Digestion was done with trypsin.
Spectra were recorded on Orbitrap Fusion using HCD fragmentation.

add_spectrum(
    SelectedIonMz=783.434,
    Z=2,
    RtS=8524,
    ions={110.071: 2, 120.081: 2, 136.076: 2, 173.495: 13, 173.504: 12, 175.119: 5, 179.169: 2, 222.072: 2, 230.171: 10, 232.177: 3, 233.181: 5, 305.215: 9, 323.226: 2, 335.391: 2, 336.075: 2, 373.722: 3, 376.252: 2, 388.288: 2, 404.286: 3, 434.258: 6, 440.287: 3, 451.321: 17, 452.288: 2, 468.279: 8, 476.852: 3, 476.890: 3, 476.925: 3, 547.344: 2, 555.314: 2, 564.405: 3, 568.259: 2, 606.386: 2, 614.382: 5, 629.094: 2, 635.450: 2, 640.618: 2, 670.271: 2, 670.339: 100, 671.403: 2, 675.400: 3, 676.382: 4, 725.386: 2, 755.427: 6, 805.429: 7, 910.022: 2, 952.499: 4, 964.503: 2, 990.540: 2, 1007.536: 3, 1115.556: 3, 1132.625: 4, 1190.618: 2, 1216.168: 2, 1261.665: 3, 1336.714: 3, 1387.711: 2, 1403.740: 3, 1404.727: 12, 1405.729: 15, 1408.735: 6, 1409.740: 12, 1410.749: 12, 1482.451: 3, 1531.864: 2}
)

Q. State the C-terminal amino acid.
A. Residue: lysine (K).

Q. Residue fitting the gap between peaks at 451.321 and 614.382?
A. The distance between the peaks is 163.061, which fits the residue mass of tyrosine (Y), 163.063.

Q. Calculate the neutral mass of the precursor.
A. Take the m/z, subtract 1.00728, multiply what remains by 2, and you get 1564.853 Da.

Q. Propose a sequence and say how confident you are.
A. [TMTpro]-ELQ[Deamidated]EFYK[TMTpro]
Probability correct: 0.90

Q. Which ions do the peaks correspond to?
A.
120.081: imm. F
136.076: imm. Y
305.215: intact tag
434.258: b1
451.321: y1
547.344: b2
614.382: y2
676.382: b3
805.429: b4
952.499: b5
1115.556: b6
1132.625: y6

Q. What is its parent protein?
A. CD9 antigen (Cd9, P40240), residues 118 to 124.

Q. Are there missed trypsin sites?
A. No missed cleavages.

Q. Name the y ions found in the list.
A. y1, y2 and y6.

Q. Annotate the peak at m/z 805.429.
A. m/z 805.429, ion b4, the first 4 residues (ELQE), charge 1+.